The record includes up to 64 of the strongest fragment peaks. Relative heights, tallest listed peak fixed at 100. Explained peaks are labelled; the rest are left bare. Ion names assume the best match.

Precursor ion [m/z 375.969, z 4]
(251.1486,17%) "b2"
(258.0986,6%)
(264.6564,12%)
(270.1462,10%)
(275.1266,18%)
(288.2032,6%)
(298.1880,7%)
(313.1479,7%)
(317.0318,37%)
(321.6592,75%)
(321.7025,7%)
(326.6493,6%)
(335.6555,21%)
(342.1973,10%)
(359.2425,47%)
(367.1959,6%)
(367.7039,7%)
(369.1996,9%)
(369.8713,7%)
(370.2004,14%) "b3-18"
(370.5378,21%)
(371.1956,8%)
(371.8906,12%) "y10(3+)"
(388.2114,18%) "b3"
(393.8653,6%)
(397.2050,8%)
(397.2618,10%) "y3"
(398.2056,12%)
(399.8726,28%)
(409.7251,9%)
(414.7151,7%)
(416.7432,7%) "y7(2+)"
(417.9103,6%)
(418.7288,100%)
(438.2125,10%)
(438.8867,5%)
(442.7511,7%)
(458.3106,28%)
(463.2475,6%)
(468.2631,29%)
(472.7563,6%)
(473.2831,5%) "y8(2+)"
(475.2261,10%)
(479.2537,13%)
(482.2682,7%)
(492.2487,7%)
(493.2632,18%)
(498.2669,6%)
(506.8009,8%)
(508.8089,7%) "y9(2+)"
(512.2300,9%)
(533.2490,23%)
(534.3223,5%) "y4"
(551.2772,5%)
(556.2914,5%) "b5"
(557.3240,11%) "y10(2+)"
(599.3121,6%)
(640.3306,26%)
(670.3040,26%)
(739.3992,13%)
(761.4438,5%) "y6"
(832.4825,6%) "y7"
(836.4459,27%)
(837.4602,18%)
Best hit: LHHPAIAQVHHLK (fairly high, 90%)
Modifications: none
Elemental formula: C69H109N23O15
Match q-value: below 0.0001
Measured neutral mass: 1499.847 Da
Residues the ladder does not order: L1-H2, Q8-V9, H11-K13
Probably mixed in: FRNDHVALR, 3+, precursor 376.54. Ions: y2 288.20, y3 359.24, y4 458.31, b4 533.25, b5 670.30

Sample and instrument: Species: Myxococcus xanthus DK 1622. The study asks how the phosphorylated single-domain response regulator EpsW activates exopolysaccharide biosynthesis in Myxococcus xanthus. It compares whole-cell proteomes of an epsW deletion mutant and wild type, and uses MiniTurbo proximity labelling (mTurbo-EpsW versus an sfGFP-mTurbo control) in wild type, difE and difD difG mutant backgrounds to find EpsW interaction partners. Digestion protease: trypsin. Instrument and fragmentation method: Orbitrap Exploris 480, HCD.